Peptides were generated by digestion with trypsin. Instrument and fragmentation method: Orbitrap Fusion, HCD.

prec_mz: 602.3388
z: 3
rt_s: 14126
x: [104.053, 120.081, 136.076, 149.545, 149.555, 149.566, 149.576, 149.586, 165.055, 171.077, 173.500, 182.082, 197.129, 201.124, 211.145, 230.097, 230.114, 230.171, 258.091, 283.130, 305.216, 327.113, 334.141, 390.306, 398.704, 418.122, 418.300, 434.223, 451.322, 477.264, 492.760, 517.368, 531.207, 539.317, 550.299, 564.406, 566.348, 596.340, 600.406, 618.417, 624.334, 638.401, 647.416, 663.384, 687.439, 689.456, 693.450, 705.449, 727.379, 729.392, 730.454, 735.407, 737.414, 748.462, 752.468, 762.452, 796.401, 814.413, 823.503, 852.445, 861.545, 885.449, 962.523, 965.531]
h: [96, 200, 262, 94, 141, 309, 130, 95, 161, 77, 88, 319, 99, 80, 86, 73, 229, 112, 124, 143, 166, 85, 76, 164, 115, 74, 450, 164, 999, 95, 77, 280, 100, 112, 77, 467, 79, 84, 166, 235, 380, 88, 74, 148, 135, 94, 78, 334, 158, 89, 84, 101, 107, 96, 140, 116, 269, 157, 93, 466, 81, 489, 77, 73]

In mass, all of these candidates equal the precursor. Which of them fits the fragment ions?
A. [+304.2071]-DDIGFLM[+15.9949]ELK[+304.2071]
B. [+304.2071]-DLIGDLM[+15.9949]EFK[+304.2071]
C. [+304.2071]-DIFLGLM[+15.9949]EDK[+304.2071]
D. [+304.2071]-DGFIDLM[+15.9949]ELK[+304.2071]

D, [+304.2071]-DGFIDLM[+15.9949]ELK[+304.2071].

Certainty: very strong, 99%
Fragment ions:
451.32 → y1
564.41 → y2
693.45 → y3
477.26 → b2
624.33 → b3
737.41 → b4
852.45 → b5
965.53 → b6
596.34 → parent-18(3+)
104.05 → immonium M
120.08 → immonium F
305.22 → intact tag
Further peaks fit a co-eluting peptide: [+304.2071]-FSMGSAVAGMLK[+304.2071] [z=3] - b2 539.32, b4 727.38, y4 752.47, b5 814.41, y5 823.50, b6 885.45